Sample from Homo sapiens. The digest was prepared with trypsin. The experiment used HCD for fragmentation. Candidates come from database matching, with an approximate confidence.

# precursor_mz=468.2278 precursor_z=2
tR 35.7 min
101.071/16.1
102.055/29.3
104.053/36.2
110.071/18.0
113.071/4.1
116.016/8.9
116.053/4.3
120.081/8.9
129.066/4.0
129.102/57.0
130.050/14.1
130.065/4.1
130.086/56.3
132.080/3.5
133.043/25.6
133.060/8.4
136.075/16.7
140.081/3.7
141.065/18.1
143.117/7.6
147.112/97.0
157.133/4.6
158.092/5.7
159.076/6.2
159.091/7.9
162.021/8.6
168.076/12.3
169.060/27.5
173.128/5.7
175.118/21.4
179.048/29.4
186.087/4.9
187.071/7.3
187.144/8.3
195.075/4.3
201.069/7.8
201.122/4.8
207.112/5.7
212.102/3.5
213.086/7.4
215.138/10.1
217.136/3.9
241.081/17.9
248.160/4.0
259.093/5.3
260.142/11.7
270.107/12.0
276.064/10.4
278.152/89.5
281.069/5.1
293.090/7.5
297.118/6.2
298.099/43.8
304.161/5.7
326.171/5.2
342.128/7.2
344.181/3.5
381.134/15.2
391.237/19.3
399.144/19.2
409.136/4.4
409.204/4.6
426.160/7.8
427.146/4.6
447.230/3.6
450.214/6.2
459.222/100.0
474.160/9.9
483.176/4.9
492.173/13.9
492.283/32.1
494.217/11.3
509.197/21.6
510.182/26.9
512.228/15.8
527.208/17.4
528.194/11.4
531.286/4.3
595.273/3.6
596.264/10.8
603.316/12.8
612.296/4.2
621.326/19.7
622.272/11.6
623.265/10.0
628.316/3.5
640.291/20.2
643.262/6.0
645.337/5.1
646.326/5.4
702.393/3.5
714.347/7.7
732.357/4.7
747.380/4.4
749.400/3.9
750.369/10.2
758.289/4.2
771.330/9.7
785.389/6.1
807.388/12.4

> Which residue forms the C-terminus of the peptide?
Lysine, i.e. K.

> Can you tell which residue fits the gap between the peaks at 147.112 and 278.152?
The interval measures 131.040 and matches methionine (M), residue mass 131.040.

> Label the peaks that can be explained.
101.07 is a1 | 102.06 is immonium E | 104.05 is immonium M | 129.10 is y1-H2O | 130.09 is y1-NH3 | 147.11 is y1 | 158.09 is a2 | 159.08 is int(GQ(deam)-CO) | 168.08 is b2-H2O | 169.06 is b2-NH3 | 186.09 is b2 | 187.07 is int(GQ(deam)) | 187.14 is int(TI-CO) | 215.14 is int(TI) | 241.08 is int(Q(deam)E-H2O) | 259.09 is int(Q(deam)E) | 260.14 is y2-H2O | 278.15 is y2 | 297.12 is b3-H2O | 298.10 is b3-NH3 | 326.17 is int(ETI-H2O) | 344.18 is int(ETI) | 391.24 is y3 | 426.16 is b4-H2O | 427.15 is b4-NH3 | 459.22 is precursor-H2O^2 | 492.28 is y4 | 527.21 is b5-H2O | 528.19 is b5-NH3 | 603.32 is y5-H2O | 621.33 is y5 | 640.29 is b6-H2O | 732.36 is y6-H2O | 750.37 is y6 | 771.33 is b7-H2O | 807.39 is y7

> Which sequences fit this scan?
#1 QGQ(deam)ETIMK (prob. 0.99)

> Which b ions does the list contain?
b2.

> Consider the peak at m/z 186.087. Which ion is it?
The peak at m/z 186.087 is assigned to b2, which represents the first 2 residues (QG), charge 1+.

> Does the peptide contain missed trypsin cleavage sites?
No.

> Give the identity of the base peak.
Assignment for m/z 459.222: precursor-H2O^2, i.e. the whole peptide after loss of water.